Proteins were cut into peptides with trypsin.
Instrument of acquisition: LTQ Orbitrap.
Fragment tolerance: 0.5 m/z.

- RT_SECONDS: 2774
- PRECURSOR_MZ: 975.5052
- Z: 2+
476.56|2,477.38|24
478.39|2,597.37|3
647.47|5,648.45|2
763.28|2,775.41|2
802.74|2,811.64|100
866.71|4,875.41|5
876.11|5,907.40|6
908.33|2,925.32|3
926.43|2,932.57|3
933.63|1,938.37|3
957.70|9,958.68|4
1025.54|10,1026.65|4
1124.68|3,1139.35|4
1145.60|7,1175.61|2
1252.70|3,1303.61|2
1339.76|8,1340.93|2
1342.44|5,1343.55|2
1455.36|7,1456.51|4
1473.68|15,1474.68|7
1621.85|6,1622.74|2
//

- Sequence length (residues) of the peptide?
  Residue count: 18.

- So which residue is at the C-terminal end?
  Residue: lysine (K).

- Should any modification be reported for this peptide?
  Yes. On the peptide: a heavy SILAC label on K18.

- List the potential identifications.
  * EAQPGQSQVSYQGLPVQK(+6) (confidence 0.99)

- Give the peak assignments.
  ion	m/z
y15^2	811.64
y4	477.38
b14	1473.68
y9	1025.54
y12	1339.76
b14 13C	1474.68
y15	1621.85
b9-H2O	907.40
y16^2	875.41
y6	647.47
y9 13C	1026.65
y10	1124.68
b9	925.32
y11	1252.70
y4 13C	478.39
y7	775.41
b12	1303.61
y6 13C	648.45
y15 13C	1622.74
y12 13C	1340.93
b11	1175.61

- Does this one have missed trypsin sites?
  Missed sites: 0.

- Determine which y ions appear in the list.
  y4, y6, y7, y9, y10, y11, y12, y15 and y16.

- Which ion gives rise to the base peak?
  At m/z 811.64: y15^2, corresponding to the last 15 residues (PGQSQVSYQGLPVQK), charge 2+.

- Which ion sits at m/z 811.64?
  Identity of m/z 811.64: y15^2 - the last 15 residues (PGQSQVSYQGLPVQK), charge 2+.